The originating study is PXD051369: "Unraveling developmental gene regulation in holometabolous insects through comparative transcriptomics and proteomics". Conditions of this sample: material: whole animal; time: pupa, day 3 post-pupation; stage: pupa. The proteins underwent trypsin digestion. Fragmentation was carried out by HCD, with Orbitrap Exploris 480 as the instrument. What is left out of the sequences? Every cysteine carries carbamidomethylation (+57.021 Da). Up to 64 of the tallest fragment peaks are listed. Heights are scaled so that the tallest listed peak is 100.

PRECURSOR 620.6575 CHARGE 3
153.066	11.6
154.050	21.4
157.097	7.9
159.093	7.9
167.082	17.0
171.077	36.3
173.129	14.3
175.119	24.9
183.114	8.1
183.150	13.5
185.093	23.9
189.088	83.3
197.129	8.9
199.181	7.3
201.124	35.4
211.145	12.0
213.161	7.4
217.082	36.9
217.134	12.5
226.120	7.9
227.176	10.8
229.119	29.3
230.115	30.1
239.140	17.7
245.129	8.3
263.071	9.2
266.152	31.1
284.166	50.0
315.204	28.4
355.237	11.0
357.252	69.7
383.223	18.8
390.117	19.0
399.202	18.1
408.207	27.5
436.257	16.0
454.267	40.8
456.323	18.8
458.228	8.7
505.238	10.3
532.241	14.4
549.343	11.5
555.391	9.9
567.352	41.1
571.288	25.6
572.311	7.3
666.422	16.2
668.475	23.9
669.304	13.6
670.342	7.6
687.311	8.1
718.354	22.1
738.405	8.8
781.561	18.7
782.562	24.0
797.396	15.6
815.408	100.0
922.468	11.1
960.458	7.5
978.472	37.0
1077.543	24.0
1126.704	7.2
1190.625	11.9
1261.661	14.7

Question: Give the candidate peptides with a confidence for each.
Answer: SEPSVVAIVYPFTADHK
Reliability: 99%

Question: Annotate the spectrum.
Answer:
a2 189.088
b2 217.082
y3 399.202
y7 2+ 408.207
int PSVVA 454.267
int PFTAD 532.241
int PSVVAI 567.352
y5 571.288
int PFTADH 669.304
b7 670.342
y6 718.354
y7-H2O 797.396
y7 815.408
y8-H2O 960.458
y8 978.472
y9 1077.543
y10 1190.625
y11 1261.661
Likely also present: LDTQILVVPIK/2 at m/z 619.89, with b2 229.119, y3 357.252, y4 456.323, b4 458.228, y5 555.391, y6 668.475, y7 781.561